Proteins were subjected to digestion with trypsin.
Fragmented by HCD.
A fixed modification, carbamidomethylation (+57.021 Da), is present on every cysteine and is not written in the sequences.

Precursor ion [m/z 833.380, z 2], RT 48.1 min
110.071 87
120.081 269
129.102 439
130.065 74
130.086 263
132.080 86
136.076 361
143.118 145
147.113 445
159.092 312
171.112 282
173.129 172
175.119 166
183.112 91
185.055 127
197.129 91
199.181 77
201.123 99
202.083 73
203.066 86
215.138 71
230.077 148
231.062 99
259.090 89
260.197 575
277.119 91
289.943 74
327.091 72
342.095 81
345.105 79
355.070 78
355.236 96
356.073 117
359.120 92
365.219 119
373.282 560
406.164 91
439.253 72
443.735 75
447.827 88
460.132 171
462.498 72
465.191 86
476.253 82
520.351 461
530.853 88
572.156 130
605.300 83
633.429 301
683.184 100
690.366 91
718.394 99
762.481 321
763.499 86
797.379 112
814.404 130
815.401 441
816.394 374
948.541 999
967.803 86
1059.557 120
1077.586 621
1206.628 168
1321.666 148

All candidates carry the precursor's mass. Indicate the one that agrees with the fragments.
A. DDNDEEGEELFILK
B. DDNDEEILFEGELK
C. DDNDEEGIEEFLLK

Select A (DDNDEEGEELFILK).

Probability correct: 0.99
Fragment annotation:
120.081,immonium F
129.102,y1-H2O
130.086,y1-NH3
147.113,y1
202.083,int DN-CO
203.066,a2
230.077,int DN
231.062,b2
260.197,y2
327.091,b3-H2O
345.105,b3
359.120,int NDE
373.282,y3
460.132,b4
520.351,y4
633.429,y5
762.481,y6
948.541,y8
1077.586,y9
1206.628,y10
1321.666,y11